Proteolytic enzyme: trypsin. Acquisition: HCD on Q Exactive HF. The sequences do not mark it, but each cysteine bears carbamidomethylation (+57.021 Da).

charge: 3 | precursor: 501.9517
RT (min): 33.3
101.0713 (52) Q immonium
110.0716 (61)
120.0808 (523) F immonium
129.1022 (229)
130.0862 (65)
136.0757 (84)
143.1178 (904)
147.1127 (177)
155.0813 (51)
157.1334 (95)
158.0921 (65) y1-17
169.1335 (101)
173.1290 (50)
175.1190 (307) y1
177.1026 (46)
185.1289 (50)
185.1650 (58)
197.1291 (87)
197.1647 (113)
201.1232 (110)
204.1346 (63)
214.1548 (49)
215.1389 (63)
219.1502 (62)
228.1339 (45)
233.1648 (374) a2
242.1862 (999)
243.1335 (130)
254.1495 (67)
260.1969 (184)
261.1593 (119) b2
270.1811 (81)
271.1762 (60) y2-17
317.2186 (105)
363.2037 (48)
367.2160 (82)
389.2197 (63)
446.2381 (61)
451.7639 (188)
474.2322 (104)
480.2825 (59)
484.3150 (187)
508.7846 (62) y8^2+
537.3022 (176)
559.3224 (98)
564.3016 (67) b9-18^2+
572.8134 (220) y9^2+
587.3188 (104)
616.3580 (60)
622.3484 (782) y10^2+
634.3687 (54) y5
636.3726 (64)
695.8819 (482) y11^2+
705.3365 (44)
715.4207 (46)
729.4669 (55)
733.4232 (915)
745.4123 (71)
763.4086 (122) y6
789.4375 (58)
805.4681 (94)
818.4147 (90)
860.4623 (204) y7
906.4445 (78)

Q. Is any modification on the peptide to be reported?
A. No modification to report.

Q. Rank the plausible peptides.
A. LFVQRPEFQALR (99%)

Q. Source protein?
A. N-acyl-aliphatic-L-amino acid amidohydrolase (ACY1, F6R8T8), residues 157 to 168.

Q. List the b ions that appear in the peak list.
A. b2.

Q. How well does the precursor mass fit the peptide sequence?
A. Theoretical m/z 501.9525; mass error -1.7 ppm.